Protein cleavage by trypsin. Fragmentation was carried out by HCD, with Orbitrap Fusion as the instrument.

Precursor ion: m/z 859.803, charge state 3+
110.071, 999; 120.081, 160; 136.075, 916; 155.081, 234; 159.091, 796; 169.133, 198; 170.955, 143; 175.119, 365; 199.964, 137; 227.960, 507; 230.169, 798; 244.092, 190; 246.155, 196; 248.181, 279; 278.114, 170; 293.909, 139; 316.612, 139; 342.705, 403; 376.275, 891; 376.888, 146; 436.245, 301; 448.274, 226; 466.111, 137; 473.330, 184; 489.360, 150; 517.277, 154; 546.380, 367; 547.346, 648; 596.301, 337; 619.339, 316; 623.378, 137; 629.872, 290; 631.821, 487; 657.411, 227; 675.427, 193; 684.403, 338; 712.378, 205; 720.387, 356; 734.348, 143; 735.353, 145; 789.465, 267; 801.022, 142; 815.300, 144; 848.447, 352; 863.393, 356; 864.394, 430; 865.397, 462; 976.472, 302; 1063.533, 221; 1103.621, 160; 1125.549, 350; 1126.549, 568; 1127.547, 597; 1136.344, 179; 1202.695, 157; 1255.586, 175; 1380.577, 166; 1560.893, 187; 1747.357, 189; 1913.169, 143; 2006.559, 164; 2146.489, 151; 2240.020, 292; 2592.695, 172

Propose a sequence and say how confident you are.
1. [+229.1629]-FNQTQSQQALVNSINEGIK[+229.1629] (0.99)

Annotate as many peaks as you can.
F immonium 120.081
tag ion 230.169
y1 376.275
y2 489.360
y3 546.380
b3 619.339
y4-H2O 657.411
y4 675.427
b4 720.387
y5 789.465
b5 848.447
b7 1063.533
y8 1103.621
y9 1202.695

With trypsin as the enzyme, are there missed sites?
None were missed.

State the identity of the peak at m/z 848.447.
The ion observed at m/z 848.447 is b5. It represents the first 5 residues (FNQTQ), charge 1+.